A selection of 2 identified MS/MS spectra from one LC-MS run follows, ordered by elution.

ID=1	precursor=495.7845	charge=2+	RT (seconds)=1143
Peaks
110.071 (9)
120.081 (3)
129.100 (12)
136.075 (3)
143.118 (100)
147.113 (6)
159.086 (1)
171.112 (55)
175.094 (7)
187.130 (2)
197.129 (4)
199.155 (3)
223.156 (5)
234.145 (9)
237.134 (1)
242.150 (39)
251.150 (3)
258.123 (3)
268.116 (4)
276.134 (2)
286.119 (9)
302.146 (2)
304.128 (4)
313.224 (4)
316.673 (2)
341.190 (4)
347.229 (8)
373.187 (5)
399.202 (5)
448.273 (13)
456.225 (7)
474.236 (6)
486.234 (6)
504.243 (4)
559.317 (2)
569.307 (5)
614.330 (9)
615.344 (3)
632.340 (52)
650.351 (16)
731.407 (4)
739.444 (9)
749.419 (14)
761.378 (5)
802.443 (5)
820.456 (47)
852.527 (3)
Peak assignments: 147.113: y1, 234.145: y2, 347.229: y3, 448.273: y4, 650.351: y5, 749.419: y6, 820.456: y7, 171.112: b2, 242.150: b3, 632.340: y5-H2O, 316.673: y5-H2O 2+, 731.407: y6-H2O, 802.443: y7-H2O, 143.118: a2, 276.134: internal W[+15.9949]T-CO, 286.119: internal W[+15.9949]T-H2O, 304.128: internal W[+15.9949]T, 373.187: internal AVW[+15.9949], 474.236: internal AVW[+15.9949]T, 504.243: internal W[+15.9949]TLS
Peptide matches:
1. AVAVW[+15.9949]TLSK - 90%
Mods: oxidation on W5
Elemental formula: C46H75N11O13
Theoretical neutral mass: 989.5546 Da

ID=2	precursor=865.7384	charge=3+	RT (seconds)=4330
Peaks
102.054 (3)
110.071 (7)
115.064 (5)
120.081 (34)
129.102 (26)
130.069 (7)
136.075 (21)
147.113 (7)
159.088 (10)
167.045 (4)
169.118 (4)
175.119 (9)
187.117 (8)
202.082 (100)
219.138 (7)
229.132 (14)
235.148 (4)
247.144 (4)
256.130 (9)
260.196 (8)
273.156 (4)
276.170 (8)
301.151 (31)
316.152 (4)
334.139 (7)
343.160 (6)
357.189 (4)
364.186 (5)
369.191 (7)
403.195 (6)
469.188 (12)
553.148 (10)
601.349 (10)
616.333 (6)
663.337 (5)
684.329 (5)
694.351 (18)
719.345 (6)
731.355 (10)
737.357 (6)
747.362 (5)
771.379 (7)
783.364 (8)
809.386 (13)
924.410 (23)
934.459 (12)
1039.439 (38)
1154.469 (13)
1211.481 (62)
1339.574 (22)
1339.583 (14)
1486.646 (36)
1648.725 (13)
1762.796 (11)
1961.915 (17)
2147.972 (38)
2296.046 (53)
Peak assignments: 175.119: y1, 694.351: y5, 809.386: y6, 924.410: y7, 1039.439: y8, 1648.725: y13, 1961.915: y16, 2147.972: y18, 202.082: b2, 301.151: b3, 747.362: b7, 273.156: a3, 247.144: internal VF, 276.170: internal FK, 316.152: internal DLS, 334.139: internal FAD, 364.186: internal SLY, 102.054: immonium E, 120.081: immonium F, 136.075: immonium Y
Peptide matches:
1. SNVFADLSLYFKGNN[+0.9840]DDNEYLR - 95%
Mods: deamidation on N15
Elemental formula: C115H167N29O40
Theoretical neutral mass: 2594.1925 Da

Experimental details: For digestion, trypsin was used.